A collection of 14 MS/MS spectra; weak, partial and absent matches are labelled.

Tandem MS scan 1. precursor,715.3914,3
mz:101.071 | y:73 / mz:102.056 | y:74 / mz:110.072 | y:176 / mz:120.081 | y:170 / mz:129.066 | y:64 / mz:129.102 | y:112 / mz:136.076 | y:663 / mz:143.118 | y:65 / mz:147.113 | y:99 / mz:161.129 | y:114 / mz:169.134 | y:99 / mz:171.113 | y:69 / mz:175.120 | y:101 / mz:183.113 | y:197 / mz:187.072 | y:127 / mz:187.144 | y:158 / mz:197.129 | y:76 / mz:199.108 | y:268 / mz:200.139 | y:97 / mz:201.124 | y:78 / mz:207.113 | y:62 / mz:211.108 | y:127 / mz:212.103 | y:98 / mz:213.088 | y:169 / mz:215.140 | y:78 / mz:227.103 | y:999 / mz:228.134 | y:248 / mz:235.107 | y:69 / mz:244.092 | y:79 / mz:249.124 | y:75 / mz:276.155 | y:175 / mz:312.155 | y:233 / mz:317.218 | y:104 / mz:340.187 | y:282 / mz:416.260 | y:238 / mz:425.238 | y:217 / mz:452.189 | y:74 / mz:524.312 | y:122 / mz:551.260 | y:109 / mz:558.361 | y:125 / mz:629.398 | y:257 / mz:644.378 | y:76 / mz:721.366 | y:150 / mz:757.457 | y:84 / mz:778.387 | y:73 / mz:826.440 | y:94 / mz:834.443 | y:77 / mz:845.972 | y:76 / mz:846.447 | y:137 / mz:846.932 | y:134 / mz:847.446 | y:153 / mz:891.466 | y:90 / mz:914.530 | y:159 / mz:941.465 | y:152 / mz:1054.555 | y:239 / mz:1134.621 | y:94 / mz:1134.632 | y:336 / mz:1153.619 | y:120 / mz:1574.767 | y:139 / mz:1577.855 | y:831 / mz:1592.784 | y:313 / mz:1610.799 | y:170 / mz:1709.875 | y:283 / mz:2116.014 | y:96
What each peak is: -
Proposed sequence: no reliable match

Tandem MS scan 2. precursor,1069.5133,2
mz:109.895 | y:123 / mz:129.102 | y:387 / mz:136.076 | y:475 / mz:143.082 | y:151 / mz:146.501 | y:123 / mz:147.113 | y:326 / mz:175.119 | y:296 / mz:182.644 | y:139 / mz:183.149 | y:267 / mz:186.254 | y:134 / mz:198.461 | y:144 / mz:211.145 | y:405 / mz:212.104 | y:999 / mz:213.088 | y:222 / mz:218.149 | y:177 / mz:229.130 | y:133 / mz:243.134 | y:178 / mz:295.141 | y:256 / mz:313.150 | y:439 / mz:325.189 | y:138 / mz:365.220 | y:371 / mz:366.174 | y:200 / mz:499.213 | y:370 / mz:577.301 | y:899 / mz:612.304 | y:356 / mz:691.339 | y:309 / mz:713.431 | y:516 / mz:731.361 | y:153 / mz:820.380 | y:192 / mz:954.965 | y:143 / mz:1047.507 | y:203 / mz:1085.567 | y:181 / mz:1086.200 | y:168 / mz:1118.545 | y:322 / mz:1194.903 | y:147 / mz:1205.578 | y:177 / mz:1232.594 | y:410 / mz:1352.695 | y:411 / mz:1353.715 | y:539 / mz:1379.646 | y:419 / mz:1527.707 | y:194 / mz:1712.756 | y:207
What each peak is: -
Proposed sequence: unknown

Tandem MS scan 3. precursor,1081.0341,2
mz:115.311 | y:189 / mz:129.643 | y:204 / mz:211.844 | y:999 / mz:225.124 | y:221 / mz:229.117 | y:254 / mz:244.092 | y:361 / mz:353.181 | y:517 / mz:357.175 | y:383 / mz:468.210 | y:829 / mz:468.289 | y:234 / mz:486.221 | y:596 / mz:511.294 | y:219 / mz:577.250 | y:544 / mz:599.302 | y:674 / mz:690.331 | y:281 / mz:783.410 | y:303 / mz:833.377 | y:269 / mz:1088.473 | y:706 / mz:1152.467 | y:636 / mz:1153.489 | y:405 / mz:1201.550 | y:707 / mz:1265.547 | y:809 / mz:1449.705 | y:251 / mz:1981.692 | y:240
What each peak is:
577.250  y5
690.331  y6
833.377  y7
1152.467  y10
1265.547  y11
1449.705  y13
486.221  b4
599.302  b5
783.410  b7
1088.473  y10-CH4SO
1201.550  y11-CH4SO
225.124  b2-H2O
353.181  b3-H2O
468.210  b4-H2O
229.117  int DI
244.092  int QD
357.175  int LQD
Proposed sequence: ELQDIIAILGM(ox)DE(me)LGEEDK
Certainty: fairly confident
Formula: C92H153N21O36S
Precursor mass error: +1.3 ppm
Intensity explained: 77%
Bonds covered: 9 of 18
Organism: Bacillus subtilis
Residues the ladder does not order: E1-D4, G10-D12, G15-K19

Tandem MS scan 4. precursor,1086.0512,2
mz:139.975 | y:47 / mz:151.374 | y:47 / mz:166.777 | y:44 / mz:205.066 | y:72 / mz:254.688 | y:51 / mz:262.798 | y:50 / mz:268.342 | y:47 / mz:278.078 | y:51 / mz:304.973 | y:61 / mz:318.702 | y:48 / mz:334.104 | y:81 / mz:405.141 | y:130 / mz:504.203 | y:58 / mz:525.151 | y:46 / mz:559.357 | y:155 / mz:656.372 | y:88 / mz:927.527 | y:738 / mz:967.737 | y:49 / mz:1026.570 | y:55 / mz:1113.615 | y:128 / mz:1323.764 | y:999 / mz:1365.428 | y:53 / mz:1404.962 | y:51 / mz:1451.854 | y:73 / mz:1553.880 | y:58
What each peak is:
559.357  y5
927.527  y9
1113.615  y11
1323.764  y13
205.066  b2
334.104  b3
405.141  b4
504.203  b5
656.372  y6-H2O
Proposed sequence: GM(ox)EAVDTGAPISVPVGDVTLGR(me)
Certainty: doubtful
Next best: GM(ox)EAVDTGAPISVPVGD(me)VTLGR [doubtful]
These differ only in where the modification sits.

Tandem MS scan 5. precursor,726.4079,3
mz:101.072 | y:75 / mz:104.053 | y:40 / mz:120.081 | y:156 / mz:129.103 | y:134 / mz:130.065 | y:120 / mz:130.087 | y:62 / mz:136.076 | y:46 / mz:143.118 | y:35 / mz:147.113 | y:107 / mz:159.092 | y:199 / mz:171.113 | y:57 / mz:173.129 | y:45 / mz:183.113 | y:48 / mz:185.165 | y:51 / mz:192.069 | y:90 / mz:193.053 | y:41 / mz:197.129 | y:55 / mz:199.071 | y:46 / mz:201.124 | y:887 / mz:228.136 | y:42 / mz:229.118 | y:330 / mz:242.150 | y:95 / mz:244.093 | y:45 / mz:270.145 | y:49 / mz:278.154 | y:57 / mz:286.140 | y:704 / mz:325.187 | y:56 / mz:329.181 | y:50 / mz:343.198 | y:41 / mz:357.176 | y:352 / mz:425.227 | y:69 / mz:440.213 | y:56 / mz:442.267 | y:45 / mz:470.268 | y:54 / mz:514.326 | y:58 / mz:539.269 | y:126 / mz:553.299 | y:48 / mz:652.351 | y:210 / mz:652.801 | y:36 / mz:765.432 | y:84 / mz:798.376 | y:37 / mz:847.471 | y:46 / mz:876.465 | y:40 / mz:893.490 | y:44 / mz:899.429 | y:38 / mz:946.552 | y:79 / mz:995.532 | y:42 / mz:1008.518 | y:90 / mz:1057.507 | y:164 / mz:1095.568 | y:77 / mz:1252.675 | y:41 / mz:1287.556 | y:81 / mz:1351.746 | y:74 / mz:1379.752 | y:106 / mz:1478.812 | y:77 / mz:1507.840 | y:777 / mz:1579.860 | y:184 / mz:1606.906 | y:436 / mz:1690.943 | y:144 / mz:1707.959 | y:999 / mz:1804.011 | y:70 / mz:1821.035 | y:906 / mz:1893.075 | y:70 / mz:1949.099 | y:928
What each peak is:
147.113  y1
995.532  y8
1252.675  y10
1351.746  y11
1507.840  y13
1606.906  y14
1707.959  y15
1821.035  y16
1949.099  y18
229.118  b2
286.140  b3
357.176  b4
129.103  y1-H2O
130.087  y1-NH3
1690.943  y15-NH3
1804.011  y16-NH3
553.299  b6-H2O
201.124  a2
329.181  a4
143.118  int LG-CO
171.113  int LG
242.150  int LGA
343.198  int GALT
120.081  imm(F)
Proposed sequence: DLGALTVGVVTRPFTFE(me)GRK
Certainty: tentative
Next best: DLGALTVGVVTRPFTFEGR(me)K [doubtful]
These differ only in where the modification sits.
Organism: Bacillus subtilis

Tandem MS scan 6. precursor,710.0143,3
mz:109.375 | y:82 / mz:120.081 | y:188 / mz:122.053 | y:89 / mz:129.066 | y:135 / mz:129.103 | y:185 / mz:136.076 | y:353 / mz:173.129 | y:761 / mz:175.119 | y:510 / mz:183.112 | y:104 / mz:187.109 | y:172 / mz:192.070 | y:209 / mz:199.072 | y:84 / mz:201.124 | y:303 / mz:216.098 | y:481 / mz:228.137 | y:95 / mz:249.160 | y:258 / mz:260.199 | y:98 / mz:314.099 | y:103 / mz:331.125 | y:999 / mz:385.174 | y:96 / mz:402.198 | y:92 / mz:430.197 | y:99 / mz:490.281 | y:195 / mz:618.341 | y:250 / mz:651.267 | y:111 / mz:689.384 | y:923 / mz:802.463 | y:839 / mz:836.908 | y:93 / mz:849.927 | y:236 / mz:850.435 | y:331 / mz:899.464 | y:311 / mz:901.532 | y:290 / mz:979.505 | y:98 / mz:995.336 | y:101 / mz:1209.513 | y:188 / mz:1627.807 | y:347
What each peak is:
175.119  y1
490.281  y4
618.341  y5
689.384  y6
802.463  y7
901.532  y8
1627.807  y16
849.927  y17^2
899.464  y18^2
216.098  b2
331.125  b3
430.197  b4
199.072  b2-NH3
314.099  b3-NH3
1209.513  b13-H2O
402.198  a4
129.066  int AG
173.129  int TV-CO
183.112  int TV-H2O
201.124  int TV
228.137  int VAG
850.435  y17^2 13C
Proposed sequence: TNDVAGDGTTTATVLAQAMIR with a sodium ion in place of a proton (+21.982 Da) (unlocalised)
Certainty: fairly confident
Organism: Bacillus subtilis

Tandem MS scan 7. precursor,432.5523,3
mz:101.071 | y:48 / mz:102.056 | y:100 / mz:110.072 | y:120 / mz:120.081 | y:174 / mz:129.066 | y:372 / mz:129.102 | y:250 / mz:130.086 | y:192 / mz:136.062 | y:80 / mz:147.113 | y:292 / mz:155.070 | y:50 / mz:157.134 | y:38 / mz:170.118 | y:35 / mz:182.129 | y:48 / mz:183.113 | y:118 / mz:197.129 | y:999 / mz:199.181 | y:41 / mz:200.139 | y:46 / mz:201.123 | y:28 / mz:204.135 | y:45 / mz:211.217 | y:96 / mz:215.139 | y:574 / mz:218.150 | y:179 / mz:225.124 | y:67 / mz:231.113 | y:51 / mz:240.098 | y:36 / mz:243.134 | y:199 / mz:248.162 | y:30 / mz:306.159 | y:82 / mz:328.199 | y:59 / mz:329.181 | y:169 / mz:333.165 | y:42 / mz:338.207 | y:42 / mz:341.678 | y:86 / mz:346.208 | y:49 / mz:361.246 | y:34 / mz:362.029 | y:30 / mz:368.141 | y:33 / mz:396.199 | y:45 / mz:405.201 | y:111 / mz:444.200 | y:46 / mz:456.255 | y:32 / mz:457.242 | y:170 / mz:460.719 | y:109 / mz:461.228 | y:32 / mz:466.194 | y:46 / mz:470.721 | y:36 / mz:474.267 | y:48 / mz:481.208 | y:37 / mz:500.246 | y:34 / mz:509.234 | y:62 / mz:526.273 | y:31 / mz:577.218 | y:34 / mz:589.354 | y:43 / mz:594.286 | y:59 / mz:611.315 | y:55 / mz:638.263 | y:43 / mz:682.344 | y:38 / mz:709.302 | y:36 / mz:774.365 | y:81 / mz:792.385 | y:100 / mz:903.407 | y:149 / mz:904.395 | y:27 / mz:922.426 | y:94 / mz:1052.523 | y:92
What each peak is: -
Proposed sequence: not identified

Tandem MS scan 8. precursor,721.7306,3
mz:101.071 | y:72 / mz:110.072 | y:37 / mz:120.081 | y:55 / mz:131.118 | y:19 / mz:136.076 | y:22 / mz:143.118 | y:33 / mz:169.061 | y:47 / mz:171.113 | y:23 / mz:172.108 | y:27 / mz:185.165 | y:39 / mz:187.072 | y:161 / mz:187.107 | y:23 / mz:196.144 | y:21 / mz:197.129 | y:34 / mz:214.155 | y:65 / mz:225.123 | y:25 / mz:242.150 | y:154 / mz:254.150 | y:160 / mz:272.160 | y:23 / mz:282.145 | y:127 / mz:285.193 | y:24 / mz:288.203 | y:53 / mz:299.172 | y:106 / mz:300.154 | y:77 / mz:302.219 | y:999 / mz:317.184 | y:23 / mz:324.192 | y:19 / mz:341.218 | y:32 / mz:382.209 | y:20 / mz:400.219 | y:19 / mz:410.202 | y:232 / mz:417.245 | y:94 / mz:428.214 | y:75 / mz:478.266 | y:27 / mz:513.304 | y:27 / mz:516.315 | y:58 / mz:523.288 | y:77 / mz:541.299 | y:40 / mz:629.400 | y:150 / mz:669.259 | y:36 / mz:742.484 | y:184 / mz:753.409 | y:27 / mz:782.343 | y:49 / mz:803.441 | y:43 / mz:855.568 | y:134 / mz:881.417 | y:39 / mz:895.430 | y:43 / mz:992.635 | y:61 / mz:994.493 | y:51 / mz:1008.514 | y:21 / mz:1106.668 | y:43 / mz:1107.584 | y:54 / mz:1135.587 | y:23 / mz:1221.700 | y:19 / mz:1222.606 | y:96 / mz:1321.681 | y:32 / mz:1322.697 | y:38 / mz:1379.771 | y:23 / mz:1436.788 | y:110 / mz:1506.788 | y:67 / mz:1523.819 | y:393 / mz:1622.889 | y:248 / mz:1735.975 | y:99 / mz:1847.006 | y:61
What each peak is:
302.219  y2
417.245  y3
516.315  y4
629.400  y5
742.484  y6
855.568  y7
992.635  y8
1106.668  y9
1221.700  y10
1379.771  y12
1436.788  y13
1523.819  y14
1622.889  y15
1735.975  y16
187.072  b2
300.154  b3
428.214  b4
541.299  b5
172.108  y1-NH3
285.193  y2-NH3
400.219  y3-NH3
1506.788  y14-NH3
753.409  y14-H2O^2
803.441  y15-NH3^2
1847.006  y17-NH3
169.061  b2-H2O
282.145  b3-H2O
410.202  b4-H2O
523.288  b5-H2O
272.160  a3
513.304  a5
143.118  int GI-CO
171.113  int GI
187.107  int VS
214.155  int IQ-CO
242.150  int IQ
299.172  int GIQ
341.218  int QLV
101.071  imm(Q)
110.072  imm(H)
Proposed sequence: EGIQLVSGGTDNHLILVDLR(me)
Certainty: leaning
Next best: EGIQLVSGGTDNHLILVD(me)LR [doubtful]
These differ only in where the modification sits.
Organism: Bacillus subtilis

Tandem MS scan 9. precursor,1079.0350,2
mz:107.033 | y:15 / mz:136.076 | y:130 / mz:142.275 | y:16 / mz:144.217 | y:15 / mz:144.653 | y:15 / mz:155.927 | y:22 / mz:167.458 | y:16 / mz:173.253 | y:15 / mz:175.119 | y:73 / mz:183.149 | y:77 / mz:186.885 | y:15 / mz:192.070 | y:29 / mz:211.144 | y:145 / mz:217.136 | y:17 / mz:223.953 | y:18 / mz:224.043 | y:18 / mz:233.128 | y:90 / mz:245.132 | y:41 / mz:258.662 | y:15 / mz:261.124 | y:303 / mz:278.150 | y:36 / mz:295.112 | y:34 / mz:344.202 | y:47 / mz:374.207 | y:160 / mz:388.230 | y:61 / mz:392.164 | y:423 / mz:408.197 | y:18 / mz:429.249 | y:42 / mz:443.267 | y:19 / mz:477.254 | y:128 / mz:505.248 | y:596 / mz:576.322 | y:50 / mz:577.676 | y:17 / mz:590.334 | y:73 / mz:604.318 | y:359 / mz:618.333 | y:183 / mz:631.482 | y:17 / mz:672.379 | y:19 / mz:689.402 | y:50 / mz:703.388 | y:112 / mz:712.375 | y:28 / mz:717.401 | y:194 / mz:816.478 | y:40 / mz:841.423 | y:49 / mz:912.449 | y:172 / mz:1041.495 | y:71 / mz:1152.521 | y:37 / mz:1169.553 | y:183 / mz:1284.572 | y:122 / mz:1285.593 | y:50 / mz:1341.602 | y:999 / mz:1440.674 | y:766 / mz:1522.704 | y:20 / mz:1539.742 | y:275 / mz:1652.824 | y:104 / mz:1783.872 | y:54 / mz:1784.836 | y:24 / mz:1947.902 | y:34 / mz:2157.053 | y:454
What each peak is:
175.119  y1
388.230  y3
712.375  y7
841.423  y8
912.449  y9
1041.495  y10
1169.553  y11
1284.572  y12
1341.602  y13
1440.674  y14
1539.742  y15
1652.824  y16
1783.872  y17
211.144  b2
374.207  b3
505.248  b4
618.333  b5
717.401  b6
1152.521  y11-NH3
1522.704  y15-NH3
183.149  a2
477.254  a4
590.334  a5
689.402  a6
2157.053  prec
217.136  int ML-CO
233.128  int PY-CO
245.132  int ML
261.124  int PY
295.112  int YM
344.202  int MLV
392.164  int PYM
408.197  int YML
443.267  int MLVV
604.318  int PYMLV
703.388  int PYMLVV
136.076  imm(Y)
Proposed sequence: IPYMLVVGDQEAEN(-nh3)GAVNVR
Certainty: leaning

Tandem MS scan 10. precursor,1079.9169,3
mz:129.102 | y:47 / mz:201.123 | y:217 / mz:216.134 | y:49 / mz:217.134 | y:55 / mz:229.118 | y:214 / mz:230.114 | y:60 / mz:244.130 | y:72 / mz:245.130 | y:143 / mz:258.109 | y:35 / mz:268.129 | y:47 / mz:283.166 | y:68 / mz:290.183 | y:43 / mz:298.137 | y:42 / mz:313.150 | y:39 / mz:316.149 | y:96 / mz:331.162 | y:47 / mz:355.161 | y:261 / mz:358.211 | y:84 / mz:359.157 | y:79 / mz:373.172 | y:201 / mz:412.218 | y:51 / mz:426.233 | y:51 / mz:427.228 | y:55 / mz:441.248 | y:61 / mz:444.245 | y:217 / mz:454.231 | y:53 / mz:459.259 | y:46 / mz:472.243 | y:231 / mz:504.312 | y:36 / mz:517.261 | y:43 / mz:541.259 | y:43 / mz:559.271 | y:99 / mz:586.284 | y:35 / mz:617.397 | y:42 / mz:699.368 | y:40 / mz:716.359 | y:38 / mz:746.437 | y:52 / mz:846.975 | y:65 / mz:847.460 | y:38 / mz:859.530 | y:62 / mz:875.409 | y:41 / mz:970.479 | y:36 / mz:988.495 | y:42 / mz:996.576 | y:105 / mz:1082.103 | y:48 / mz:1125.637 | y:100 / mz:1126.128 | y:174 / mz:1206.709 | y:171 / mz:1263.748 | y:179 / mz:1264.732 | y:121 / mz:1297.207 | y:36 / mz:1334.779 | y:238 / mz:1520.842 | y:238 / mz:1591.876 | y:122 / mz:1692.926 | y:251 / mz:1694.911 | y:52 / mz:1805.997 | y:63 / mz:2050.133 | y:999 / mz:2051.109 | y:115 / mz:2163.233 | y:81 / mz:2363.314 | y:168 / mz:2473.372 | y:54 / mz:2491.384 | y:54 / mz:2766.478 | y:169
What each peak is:
290.183  y2
504.312  y4
617.397  y5
746.437  y6
859.530  y7
996.576  y8
1206.709  y10
1263.748  y11
1334.779  y12
1520.842  y14
1591.876  y15
1692.926  y16
846.975  y16^2
1805.997  y17
2050.133  y19
2163.233  y20
1082.103  y20^2
1125.637  y21^2
2363.314  y22
2491.384  y23
2766.478  y26
229.118  b2
316.149  b3
373.172  b4
472.243  b5
559.271  b6
875.409  b9
988.495  b10
2473.372  y23-H2O
298.137  b3-H2O
355.161  b4-H2O
454.231  b5-H2O
541.259  b6-H2O
970.479  b10-H2O
201.123  a2
444.245  a5
217.134  int PF-CO
230.114  int TQ
244.130  int SGV
245.130  int PF
258.109  int AGE
331.162  int SGVS
358.211  int LPF
359.157  int TAGE
459.259  int PFIT
Proposed sequence: DLSGVSSTQISLPFITAGEAGPLHLELTLTR(me)
Certainty: fairly confident
Formula: C144H237N37O47
Precursor mass error: -0.1 ppm
Intensity explained: 83%
Bonds covered: 23 of 30
Organism: Bacillus subtilis
Residues the ladder does not order: D1-L2, S7-T8, P13-F14, G18-E19, P22-L23, T28-L29, T30-R31

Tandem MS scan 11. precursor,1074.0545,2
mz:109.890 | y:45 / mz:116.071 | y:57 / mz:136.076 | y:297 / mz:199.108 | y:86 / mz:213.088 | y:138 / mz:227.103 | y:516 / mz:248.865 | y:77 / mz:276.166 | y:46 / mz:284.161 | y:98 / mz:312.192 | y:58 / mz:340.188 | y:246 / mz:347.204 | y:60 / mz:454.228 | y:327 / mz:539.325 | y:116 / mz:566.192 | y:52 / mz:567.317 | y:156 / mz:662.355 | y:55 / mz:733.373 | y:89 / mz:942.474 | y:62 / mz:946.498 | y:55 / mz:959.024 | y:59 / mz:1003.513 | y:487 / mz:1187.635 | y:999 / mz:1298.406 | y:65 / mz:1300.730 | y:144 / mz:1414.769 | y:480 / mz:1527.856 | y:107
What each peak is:
276.166  y2
347.204  y3
662.355  y6
733.373  y7
946.498  y9
1003.513  y10
1187.635  y12
1300.730  y13
1414.769  y14
1527.856  y15
959.024  y18^2
213.088  b2-H2O
942.474  b8-H2O
199.108  int PE-CO
227.103  int PE
340.188  int PEL
454.228  int PELN
567.317  int PELNI
136.076  imm(Y)
Proposed sequence: ETYPELNIIAGNVATAE(me)ATR
Certainty: fairly confident
Formula: C93H151N25O33
Precursor mass error: +1.8 ppm
Intensity explained: 89%
Bonds covered: 11 of 19
Organism: Bacillus subtilis
Residues the ladder does not order: E1-T2, Y3-E5, I9-A10, N12-V13, T15-E17, T19-R20

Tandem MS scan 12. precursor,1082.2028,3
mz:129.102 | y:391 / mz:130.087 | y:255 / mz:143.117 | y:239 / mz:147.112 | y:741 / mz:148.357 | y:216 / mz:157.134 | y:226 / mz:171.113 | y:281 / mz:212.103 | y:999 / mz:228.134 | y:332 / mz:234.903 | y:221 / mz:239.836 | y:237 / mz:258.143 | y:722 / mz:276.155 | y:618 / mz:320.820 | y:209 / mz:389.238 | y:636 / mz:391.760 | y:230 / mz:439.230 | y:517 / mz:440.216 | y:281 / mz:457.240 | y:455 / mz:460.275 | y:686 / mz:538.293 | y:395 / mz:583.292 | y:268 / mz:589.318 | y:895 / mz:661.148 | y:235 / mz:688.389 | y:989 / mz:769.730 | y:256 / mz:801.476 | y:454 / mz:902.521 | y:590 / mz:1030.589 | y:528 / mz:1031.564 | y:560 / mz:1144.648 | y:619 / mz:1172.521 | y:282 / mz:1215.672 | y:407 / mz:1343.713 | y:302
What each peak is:
147.112  y1
276.155  y2
389.238  y3
460.275  y4
589.318  y5
688.389  y6
801.476  y7
902.521  y8
1031.564  y9
1144.648  y10
1215.672  y11
171.113  b2
457.240  b5
129.102  y1-H2O
130.087  y1-NH3
258.143  y2-H2O
439.230  b5-H2O
440.216  b5-NH3
538.293  b6-H2O
1172.521  b13-NH3
143.117  a2
212.103  int PN
228.134  int LN
Proposed sequence: GLNTAVGDEGGFAPNLGSNEEALQ(deam)TIVEAIEK
Certainty: fairly confident
Formula: C139H222N36O53
Precursor mass error: +2.5 ppm
Intensity explained: 81%
Bonds covered: 13 of 31
Organism: Bacillus subtilis
Residues the ladder does not order: G1-L2, N3-A5, V6-E21

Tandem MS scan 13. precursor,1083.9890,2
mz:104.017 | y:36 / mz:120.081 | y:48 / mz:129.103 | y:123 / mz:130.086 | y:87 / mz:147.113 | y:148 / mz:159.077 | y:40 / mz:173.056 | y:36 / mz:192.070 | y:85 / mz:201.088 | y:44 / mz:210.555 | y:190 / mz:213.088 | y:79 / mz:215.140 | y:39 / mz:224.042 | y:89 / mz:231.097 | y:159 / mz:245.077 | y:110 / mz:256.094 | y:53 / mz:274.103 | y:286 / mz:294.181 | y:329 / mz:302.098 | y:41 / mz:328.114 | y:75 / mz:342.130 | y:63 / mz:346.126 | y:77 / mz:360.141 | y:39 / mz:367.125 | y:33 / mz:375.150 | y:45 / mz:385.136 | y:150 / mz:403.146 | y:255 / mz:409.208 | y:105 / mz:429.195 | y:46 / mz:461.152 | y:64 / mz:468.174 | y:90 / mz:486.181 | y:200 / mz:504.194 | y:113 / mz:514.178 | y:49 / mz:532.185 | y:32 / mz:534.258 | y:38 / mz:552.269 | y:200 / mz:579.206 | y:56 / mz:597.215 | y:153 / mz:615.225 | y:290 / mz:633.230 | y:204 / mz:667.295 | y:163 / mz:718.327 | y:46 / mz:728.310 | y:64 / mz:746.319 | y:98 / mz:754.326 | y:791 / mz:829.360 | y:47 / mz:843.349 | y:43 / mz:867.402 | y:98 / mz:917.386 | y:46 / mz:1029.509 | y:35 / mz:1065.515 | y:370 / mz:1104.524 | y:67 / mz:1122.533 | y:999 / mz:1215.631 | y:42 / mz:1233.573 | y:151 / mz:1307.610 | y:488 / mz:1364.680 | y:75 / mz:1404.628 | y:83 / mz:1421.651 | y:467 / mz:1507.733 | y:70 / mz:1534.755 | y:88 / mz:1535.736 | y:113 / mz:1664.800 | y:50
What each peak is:
147.113  y1
294.181  y2
409.208  y3
552.269  y4
667.295  y5
754.326  y6
867.402  y7
1065.515  y9
1122.533  y10
1307.610  y12
1421.651  y13
159.077  b2
274.103  b3
403.146  b4
504.194  b5
633.230  b6
746.319  b7
917.386  b9
129.103  y1-H2O
130.086  y1-NH3
534.258  y4-H2O
1104.524  y10-H2O
1233.573  y11-NH3
1404.628  y13-NH3
256.094  b3-H2O
385.136  b4-H2O
486.181  b5-H2O
615.225  b6-H2O
728.310  b7-H2O
375.150  a4
718.327  a7
173.056  int GD
213.088  int ET-H2O
215.140  int TI
231.097  int ET
245.077  int DE
302.098  int GDE
328.114  int DET-H2O
342.130  int ETE-H2O
346.126  int DET
360.141  int ETE
461.152  int SDE(me)D
120.081  imm(F)
Proposed sequence: TGDETEINGQGPTISDE(me)DFK
Certainty: fairly confident
Formula: C90H139N23O39
Precursor mass error: +1.6 ppm
Intensity explained: 84%
Bonds covered: 17 of 19
Organism: Bacillus subtilis
Residues the ladder does not order: T1-G2, P12-T13

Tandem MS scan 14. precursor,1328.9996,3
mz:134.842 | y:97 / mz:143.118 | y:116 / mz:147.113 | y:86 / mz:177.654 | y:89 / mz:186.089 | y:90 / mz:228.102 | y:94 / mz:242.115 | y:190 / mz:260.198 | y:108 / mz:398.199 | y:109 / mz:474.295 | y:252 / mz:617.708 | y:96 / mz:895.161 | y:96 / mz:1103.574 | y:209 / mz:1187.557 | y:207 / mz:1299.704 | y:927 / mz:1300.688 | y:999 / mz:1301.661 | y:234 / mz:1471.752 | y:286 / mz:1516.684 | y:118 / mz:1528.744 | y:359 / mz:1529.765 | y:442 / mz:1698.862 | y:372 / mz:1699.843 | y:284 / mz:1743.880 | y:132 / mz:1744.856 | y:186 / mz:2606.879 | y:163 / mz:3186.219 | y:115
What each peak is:
147.113  y1
260.198  y2
474.295  y4
1103.574  y10
1299.704  y12
1471.752  y14
1528.744  y15
1698.862  y17
1187.557  b11
1743.880  b17
1699.843  b35^2
228.102  b3-H2O
186.089  int GQ
Proposed sequence: SGTLTYEAVHQLSEAGVGQSTAVGIGGDPVN(-nh3)GTNFIDVLK
Certainty: doubtful
Next best: SGTLTYEAVHQLSEAGVGQSTAVGIGGDPVNGTN(-nh3)FIDVLK [doubtful]
These differ only in where the modification sits.

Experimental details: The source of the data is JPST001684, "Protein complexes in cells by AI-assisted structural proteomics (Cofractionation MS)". Material from Bacillus subtilis subsp. subtilis str. 168 was analysed. The sample was digested using trypsin. Instrument = Q Exactive.